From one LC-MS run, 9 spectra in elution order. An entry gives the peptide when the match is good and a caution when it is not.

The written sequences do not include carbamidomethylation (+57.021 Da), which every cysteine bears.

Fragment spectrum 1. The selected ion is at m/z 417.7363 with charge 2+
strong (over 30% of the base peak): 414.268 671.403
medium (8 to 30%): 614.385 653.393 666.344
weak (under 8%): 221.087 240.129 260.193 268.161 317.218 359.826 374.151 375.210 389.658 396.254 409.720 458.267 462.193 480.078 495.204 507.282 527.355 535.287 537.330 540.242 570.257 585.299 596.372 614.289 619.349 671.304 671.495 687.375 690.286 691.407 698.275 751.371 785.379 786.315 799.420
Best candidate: YGSIPGLK (prob. 99%)
Modifications: none
Error: -8.0 ppm
Matched intensity: 75%
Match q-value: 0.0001
Peptide ends: one end was not made by the enzyme
Order taken from the database: L7-K8
Explained peaks:
- b2, 221.087
- y2, 260.193
- y3, 317.218
- y4, 414.268
- y5, 527.355
- y6-H2O, 596.372
- y6, 614.385
- y7-H2O, 653.393
- y7, 671.403

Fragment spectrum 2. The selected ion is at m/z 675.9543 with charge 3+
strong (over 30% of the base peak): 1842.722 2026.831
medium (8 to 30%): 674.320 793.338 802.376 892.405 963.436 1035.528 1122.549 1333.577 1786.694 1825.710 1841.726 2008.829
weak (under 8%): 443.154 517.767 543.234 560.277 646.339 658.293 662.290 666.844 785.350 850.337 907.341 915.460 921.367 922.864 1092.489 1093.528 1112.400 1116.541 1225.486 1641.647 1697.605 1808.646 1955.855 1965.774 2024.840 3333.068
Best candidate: AIGSGSEGAQAELQNEFHK, carrying an iron(III) ion in place of three protons (+52.911 Da) at an undetermined site (prob. 40%) / something else (prob. 60%)
Explained peaks:
- y4, 560.277
- y5, 674.320
- y6-NH3, 785.350
- y6, 802.376
- y7, 915.460
- y17++, 921.367
- y17, 1841.726

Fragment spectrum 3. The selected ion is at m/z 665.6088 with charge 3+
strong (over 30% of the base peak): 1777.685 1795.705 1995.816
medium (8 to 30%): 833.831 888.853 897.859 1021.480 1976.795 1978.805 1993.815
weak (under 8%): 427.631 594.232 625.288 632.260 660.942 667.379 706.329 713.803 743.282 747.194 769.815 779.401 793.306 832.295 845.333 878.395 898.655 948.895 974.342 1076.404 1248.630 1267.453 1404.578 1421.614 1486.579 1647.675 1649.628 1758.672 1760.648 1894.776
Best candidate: no reliable match

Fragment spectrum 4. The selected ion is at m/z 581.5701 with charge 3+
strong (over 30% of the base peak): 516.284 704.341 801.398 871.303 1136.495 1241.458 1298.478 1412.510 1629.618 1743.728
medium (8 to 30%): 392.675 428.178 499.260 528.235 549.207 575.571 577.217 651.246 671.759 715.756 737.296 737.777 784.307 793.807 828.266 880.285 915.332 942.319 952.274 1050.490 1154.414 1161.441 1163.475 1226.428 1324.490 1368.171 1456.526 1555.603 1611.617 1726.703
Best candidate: IGVMTSGGDAPGMNGAVR and an iron(III) ion in place of three protons (+52.911 Da), position not fixed by the fragments (prob. 40%) / something else (prob. 60%)
Explained peaks:
- y5-NH3, 499.260
- y5, 516.284
- y11++, 549.207
- prec-H2O+++, 575.571
- y14++, 671.759
- y7, 704.341
- y8, 801.398
- b10, 942.319
- y12, 1154.414
- y13, 1241.458
- y14-H2O, 1324.490
- y15-NH3, 1456.526
- y16-NH3, 1555.603
- y17-H2O, 1611.617
- y17, 1629.618

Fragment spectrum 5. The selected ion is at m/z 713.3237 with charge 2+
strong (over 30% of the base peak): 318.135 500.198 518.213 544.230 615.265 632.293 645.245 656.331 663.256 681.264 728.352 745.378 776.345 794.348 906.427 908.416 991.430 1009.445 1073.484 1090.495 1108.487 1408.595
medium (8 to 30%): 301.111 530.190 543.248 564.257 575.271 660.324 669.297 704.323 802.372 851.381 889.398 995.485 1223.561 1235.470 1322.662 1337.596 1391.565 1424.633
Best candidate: ETAESYLGGTVNNA (prob. 99%)
Modifications: none
Error: -6.4 ppm
Matched intensity: 66%
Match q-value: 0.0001
Peptide ends: one end was not made by the enzyme
Order taken from the database: E1-E4, N12-A14
Explained peaks:
- y3-NH3, 301.111
- y3, 318.135
- b5-H2O, 500.198
- b5, 518.213
- y6, 575.271
- y7-NH3, 615.265
- y7, 632.293
- b6-H2O, 663.256
- b6, 681.264
- prec-H2O++, 704.323
- y8-NH3, 728.352
- y8, 745.378
- b7-H2O, 776.345
- b7, 794.348
- b8, 851.381
- b9, 908.416
- b10-H2O, 991.430
- y10, 995.485
- b10, 1009.445
- b11-H2O, 1090.495
- b11, 1108.487

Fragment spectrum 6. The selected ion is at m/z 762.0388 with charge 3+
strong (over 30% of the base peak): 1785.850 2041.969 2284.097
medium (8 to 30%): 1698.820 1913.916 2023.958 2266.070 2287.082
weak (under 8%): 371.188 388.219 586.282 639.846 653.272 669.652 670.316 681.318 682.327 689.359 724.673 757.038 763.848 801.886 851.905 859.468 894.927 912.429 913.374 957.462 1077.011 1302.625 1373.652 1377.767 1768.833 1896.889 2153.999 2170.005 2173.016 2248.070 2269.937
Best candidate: IEQQSPDIAQGLHYDEALEK (prob. 90%)
Modifications: none
Error: -3.2 ppm
Matched intensity: 78%
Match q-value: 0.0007
Peptide ends: one end was not made by the enzyme
Order taken from the database: I1-E2, P6-I8, Q10-K20
Explained peaks:
- b3, 371.188
- b5, 586.282
- y17++, 957.462
- y19-H2O++, 1077.011
- y11, 1302.625
- y12, 1373.652
- y15, 1698.820
- y16-NH3, 1768.833
- y16, 1785.850
- y17-NH3, 1896.889
- y17, 1913.916
- y18-H2O, 2023.958
- y18, 2041.969
- y19-NH3, 2153.999
- prec, 2284.097

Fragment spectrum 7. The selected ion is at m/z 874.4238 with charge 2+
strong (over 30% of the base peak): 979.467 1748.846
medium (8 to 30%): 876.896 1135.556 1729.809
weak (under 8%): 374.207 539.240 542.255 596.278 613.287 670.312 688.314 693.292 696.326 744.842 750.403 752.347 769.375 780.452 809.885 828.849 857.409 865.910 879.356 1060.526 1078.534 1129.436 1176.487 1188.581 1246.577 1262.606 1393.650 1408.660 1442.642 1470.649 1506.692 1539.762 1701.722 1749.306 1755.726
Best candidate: IENQQGVNN[+0.9840]FDDILK (prob. 45%) / IENQQGVN[+0.9840]NFDDILK (prob. 40%) / something else (prob. 15%)
Explained peaks (top candidate):
- b5, 613.287
- b6, 670.312
- y13-NH3++, 744.842
- y6, 750.403
- b7-NH3, 752.347
- b7, 769.375
- prec-NH3++, 865.910
- y8, 979.467
- y9-H2O, 1060.526
- y9, 1078.534
- y10, 1135.556
- y11-NH3, 1246.577
- b13-H2O, 1470.649

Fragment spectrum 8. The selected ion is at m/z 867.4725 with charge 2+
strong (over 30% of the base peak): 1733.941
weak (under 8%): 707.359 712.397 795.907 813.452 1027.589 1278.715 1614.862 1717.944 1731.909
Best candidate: VELDHLTITGPVNLGR (prob. 60%) / something else (prob. 40%)
Explained peaks:
- b6, 707.359
- y7, 712.397
- y8, 813.452
- y10, 1027.589

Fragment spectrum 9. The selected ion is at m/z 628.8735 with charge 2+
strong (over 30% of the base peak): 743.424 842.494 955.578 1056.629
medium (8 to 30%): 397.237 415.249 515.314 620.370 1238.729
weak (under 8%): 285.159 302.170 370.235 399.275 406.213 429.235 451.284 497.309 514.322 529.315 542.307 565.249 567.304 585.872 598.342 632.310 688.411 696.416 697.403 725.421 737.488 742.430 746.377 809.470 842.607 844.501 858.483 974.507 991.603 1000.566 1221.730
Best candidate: SLTLVDLPGLTK (prob. 90%)
Modifications: none
Error: -5.0 ppm
Matched intensity: 77%
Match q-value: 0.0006
Peptide ends: one end was not made by the enzyme
Order taken from the database: S1-L2, D6-L7, P8-K12
Explained peaks:
- b3, 302.170
- b4-H2O, 397.237
- b4, 415.249
- internal TLVD, 429.235
- y5-H2O, 497.309
- b5, 514.322
- y5, 515.314
- y7-H2O, 725.421
- b7, 742.430
- y7, 743.424
- y8, 842.494
- y9, 955.578
- y10, 1056.629

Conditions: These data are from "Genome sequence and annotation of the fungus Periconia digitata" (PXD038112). Source organism: Periconia digitata. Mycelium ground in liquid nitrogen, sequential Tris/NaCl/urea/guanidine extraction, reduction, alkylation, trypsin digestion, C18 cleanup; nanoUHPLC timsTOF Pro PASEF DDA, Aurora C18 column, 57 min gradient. Conditions of this sample: strain: Y3 (CNCM I-4278); material: mycelium. The proteins underwent trypsin digestion. The spectra were recorded on timsTOF Pro.